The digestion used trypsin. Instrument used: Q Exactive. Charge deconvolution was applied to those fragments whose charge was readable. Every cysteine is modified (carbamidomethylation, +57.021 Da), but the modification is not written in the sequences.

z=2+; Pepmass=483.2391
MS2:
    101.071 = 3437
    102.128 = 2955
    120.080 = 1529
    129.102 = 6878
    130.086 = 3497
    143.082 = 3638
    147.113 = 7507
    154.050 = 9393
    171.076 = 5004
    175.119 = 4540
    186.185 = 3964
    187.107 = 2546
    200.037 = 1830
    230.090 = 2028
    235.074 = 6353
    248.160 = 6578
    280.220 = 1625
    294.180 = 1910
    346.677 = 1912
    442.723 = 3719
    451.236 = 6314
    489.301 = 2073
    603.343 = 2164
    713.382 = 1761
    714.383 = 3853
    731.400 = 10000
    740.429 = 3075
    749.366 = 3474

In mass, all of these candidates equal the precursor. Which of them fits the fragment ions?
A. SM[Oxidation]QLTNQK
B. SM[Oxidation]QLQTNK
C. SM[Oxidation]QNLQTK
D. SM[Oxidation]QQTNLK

C
Matched ions (b and y): 4 for A, 4 for B, 6 for C and 4 for D.

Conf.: near certain
Peak assignments:
y6	731.400
y1	147.113
y1-H2O	129.102
y2	248.160
b2	235.074
prec-CH4SO++	451.236
b2-CH4SO	171.076
y6-NH3	714.383
y1-NH3	130.086
Q immonium	101.071
y5	603.343
y4	489.301
y6-H2O	713.382